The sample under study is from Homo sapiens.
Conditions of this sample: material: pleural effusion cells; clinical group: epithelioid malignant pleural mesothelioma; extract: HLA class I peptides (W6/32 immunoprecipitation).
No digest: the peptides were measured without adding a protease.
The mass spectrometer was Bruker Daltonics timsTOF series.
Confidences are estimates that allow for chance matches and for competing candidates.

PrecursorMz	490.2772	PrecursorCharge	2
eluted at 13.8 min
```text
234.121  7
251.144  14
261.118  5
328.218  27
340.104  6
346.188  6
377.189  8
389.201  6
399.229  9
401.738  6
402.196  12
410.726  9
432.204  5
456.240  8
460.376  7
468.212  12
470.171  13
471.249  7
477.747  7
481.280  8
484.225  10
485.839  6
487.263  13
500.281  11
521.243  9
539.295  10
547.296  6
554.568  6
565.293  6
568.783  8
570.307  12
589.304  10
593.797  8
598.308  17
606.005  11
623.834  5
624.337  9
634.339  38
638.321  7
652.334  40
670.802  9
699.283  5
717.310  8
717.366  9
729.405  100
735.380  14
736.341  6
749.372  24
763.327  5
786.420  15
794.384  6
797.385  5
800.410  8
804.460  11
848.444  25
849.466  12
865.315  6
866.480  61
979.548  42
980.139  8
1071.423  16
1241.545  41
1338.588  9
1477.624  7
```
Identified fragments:
328.218  y3 +PVL
729.405  y7
866.480  y8 +H
251.144  b2 +IH
652.334  b6
749.372  b7 +P
848.444  b8 +V
624.337  y6-H2O
849.466  y8-NH3
634.339  b6-H2O
481.280  prec-H2O++
979.548  prec
402.196  int(SDKA)
468.212  int(HSDK)
Peptide matches:
1. IHSDKAPVL [strong, 90%]
2. IHSGEKPIV [very weak, 5%]
Another sequence also explains some of the peaks.
Theoretical neutral mass: 978.5498 Da | Precursor error: -10.2 ppm | Intensity explained: 48% | Bonds covered: 5 of 8 | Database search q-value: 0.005 | Protein match: Retroelement silencing factor 1 (RESF1, Q9HCM1) | Species: Homo sapiens | Residues the ladder does not order: S3-A6